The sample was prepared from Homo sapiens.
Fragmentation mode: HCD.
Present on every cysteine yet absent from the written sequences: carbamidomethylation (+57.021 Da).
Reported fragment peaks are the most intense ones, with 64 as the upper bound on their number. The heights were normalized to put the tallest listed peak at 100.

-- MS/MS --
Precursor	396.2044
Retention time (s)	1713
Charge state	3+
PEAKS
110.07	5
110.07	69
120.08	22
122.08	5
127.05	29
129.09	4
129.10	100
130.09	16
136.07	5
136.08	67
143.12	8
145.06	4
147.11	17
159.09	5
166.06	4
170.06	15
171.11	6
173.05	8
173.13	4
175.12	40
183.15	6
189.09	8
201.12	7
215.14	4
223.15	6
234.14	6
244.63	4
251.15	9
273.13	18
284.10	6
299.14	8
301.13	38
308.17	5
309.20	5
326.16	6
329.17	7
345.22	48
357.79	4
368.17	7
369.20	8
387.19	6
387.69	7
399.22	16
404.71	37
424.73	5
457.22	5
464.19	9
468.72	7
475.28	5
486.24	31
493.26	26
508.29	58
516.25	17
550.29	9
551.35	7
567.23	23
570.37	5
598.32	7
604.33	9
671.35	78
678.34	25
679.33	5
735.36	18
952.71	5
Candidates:
1) SKYHYYGIR (0.70)
2) SKYHYYGLR (0.25)
I/L variants: identical fragment masses.
Observed mass: 1185.591 Da
Peak identities (first sequence): 110.07 Imm-H | 136.08 Imm-Y | 143.12 int GI-CO | 171.11 int GI | 175.12 y1 | 273.13 int YH-CO | 301.13 int YH | 345.22 y3 | 404.71 y6++ | 464.19 int YHY | 486.24 y7++ | 508.29 y4 | 516.25 b4 | 550.29 y8++ | 671.35 y5